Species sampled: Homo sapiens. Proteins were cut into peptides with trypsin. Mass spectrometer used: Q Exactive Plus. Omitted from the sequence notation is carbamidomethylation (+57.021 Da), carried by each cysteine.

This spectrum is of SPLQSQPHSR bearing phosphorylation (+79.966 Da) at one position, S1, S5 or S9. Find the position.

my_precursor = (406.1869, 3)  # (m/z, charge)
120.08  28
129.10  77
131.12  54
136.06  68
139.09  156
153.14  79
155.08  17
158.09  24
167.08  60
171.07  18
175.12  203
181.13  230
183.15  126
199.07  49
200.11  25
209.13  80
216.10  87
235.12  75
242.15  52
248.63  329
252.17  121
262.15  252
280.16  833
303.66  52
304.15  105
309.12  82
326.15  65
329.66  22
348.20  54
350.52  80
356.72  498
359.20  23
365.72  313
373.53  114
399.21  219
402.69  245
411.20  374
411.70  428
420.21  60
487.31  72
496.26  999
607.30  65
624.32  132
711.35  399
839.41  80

S1 bears the modification, and the peptide is S(ph)PLQSQPHSR. The signal assigned to y(7)++ at 420.21, y(6) at 711.35 and y(7) at 839.41 is compatible with S1 and not with S5. The ion evidence from y(4)++ at 248.63, y(4) at 496.26 and y(6) at 711.35 matches a modified S1 and not a modification on S9.

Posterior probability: 0.99
Identified fragments:
  158.09 y(1)-NH3
  167.08 b(2)-H3PO4
  175.12 y(1)
  200.11 y(3)++
  216.10 internal QS
  235.12 internal PH
  242.15 internal LQ
  248.63 y(4)++
  262.15 y(2)
  280.16 b(3)-H3PO4
  303.66 y(5)-H2O++
  304.15 y(5)-NH3++
  350.52 y(9)+++
  373.53 precursor-H3PO4+++
  399.21 y(3)
  411.20 y(7)-H2O++
  411.70 y(7)-NH3++
  420.21 y(7)++
  496.26 y(4)
  607.30 y(5)-NH3
  624.32 y(5)
  711.35 y(6)
  839.41 y(7)